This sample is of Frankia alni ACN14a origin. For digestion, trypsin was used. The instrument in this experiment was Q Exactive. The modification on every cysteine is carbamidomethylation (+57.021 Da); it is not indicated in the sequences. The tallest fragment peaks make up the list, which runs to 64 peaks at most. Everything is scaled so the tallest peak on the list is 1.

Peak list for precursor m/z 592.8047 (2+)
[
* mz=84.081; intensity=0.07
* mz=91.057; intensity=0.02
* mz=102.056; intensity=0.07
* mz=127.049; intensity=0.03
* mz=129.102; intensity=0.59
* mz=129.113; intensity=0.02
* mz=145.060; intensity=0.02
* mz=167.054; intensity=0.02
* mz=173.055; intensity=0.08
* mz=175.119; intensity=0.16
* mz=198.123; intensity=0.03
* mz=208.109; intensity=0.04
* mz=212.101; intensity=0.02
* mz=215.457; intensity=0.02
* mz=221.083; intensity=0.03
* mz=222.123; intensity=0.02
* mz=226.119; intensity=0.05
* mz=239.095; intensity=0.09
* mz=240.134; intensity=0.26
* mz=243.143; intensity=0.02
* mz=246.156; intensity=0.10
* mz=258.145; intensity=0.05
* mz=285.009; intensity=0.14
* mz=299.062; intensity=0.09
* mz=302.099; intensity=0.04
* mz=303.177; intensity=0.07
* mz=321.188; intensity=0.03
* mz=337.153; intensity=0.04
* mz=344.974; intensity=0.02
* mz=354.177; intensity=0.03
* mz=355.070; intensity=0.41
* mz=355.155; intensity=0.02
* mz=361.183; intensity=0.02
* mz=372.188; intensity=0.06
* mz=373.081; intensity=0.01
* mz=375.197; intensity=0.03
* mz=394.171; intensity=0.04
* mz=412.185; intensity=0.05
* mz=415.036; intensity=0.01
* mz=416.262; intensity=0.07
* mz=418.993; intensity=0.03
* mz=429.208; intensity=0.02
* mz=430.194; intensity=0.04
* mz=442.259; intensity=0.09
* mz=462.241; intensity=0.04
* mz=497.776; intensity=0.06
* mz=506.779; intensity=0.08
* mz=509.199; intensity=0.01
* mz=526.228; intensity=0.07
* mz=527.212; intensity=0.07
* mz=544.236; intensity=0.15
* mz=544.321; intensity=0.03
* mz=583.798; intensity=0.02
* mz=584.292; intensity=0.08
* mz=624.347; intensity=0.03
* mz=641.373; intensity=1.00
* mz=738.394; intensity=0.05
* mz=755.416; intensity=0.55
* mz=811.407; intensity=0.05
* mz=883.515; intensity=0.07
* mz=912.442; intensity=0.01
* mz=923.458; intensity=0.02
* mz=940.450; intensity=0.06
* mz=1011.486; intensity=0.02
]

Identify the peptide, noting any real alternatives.
GDEKNPQLQR 99%

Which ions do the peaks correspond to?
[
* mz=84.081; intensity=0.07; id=immonium K-NH3
* mz=91.057; intensity=0.02; id=?
* mz=102.056; intensity=0.07; id=immonium E
* mz=127.049; intensity=0.03; id=?
* mz=129.102; intensity=0.59; id=?
* mz=129.113; intensity=0.02; id=immonium R
* mz=145.060; intensity=0.02; id=a2
* mz=167.054; intensity=0.02; id=?
* mz=173.055; intensity=0.08; id=b2
* mz=175.119; intensity=0.16; id=y1
* mz=198.123; intensity=0.03; id=int(PQ-CO)
* mz=208.109; intensity=0.04; id=?
* mz=212.101; intensity=0.02; id=?
* mz=215.457; intensity=0.02; id=?
* mz=221.083; intensity=0.03; id=?
* mz=222.123; intensity=0.02; id=?
* mz=226.119; intensity=0.05; id=int(PQ)
* mz=239.095; intensity=0.09; id=?
* mz=240.134; intensity=0.26; id=int(EK-H2O)
* mz=243.143; intensity=0.02; id=int(KN)
* mz=246.156; intensity=0.10; id=?
* mz=258.145; intensity=0.05; id=int(EK)
* mz=285.009; intensity=0.14; id=?
* mz=299.062; intensity=0.09; id=?
* mz=302.099; intensity=0.04; id=b3
* mz=303.177; intensity=0.07; id=y2
* mz=321.188; intensity=0.03; id=y5²⁺
* mz=337.153; intensity=0.04; id=?
* mz=344.974; intensity=0.02; id=?
* mz=354.177; intensity=0.03; id=int(EKN-H2O)
* mz=355.070; intensity=0.41; id=?
* mz=355.155; intensity=0.02; id=?
* mz=361.183; intensity=0.02; id=?
* mz=372.188; intensity=0.06; id=int(EKN)
* mz=373.081; intensity=0.01; id=?
* mz=375.197; intensity=0.03; id=?
* mz=394.171; intensity=0.04; id=?
* mz=412.185; intensity=0.05; id=b4-H2O
* mz=415.036; intensity=0.01; id=?
* mz=416.262; intensity=0.07; id=y3
* mz=418.993; intensity=0.03; id=?
* mz=429.208; intensity=0.02; id=?
* mz=430.194; intensity=0.04; id=b4
* mz=442.259; intensity=0.09; id=y7²⁺
* mz=462.241; intensity=0.04; id=?
* mz=497.776; intensity=0.06; id=y8-H2O²⁺
* mz=506.779; intensity=0.08; id=y8²⁺
* mz=509.199; intensity=0.01; id=?
* mz=526.228; intensity=0.07; id=b5-H2O
* mz=527.212; intensity=0.07; id=b5-NH3
* mz=544.236; intensity=0.15; id=b5
* mz=544.321; intensity=0.03; id=y4
* mz=583.798; intensity=0.02; id=precursor-H2O²⁺
* mz=584.292; intensity=0.08; id=precursor-NH3²⁺
* mz=624.347; intensity=0.03; id=y5-NH3
* mz=641.373; intensity=1.00; id=y5
* mz=738.394; intensity=0.05; id=y6-NH3
* mz=755.416; intensity=0.55; id=y6
* mz=811.407; intensity=0.05; id=?
* mz=883.515; intensity=0.07; id=y7
* mz=912.442; intensity=0.01; id=?
* mz=923.458; intensity=0.02; id=?
* mz=940.450; intensity=0.06; id=?
* mz=1011.486; intensity=0.02; id=?
]
Probable co-eluting peptide: PNNLTRDEAR/2 at m/z 593.30, with b2 (212.101); y2 (246.156); y3 (375.197); b7 (811.407); b8 (940.450); b9 (1011.486)